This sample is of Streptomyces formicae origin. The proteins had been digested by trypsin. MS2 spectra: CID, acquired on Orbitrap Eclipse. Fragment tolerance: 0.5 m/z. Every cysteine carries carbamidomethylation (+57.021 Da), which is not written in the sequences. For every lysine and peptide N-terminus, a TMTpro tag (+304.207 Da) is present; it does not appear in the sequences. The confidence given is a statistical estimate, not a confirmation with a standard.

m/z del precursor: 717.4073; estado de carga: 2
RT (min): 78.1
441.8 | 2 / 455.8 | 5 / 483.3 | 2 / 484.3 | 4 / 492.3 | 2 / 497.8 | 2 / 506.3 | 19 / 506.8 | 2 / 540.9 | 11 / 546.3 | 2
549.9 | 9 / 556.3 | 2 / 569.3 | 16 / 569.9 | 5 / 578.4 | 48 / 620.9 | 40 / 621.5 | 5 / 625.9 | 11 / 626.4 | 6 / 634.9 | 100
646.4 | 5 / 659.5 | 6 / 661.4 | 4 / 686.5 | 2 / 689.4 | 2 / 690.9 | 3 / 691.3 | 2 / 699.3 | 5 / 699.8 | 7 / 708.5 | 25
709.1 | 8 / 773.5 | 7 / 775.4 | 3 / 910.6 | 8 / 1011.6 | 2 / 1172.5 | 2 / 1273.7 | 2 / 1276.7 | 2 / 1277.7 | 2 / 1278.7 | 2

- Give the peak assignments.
  634.9  b9++
578.4  b8++
708.5  p-H2O++
506.3  y5-H2O or b6++
625.9  b9-H2O++
540.9  b7-H2O++
549.9  b7++
910.6  b5
773.5  b4
659.5  b3
661.4  y6
775.4  y7
492.3  y9-H2O++
1011.6  b6
546.3  b2

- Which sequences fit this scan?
  QLLNHTSGIF
Assignment confidence: very strong, 98%
Next best: none in contention

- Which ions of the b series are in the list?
  b2, b3, b4, b5, b6, b7, b8 and b9.

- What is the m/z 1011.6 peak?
  Ion b6 is the peak at m/z 1011.6: the first 6 residues (QLLNHT), charge 1+.

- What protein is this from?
  D-alanyl-D-alanine carboxypeptidase (KY5_2683c, A0A291Q7J8), residues 137 to 146; the same sequence is also encoded elsewhere (other genes: 1).

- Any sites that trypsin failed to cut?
  Zero missed sites.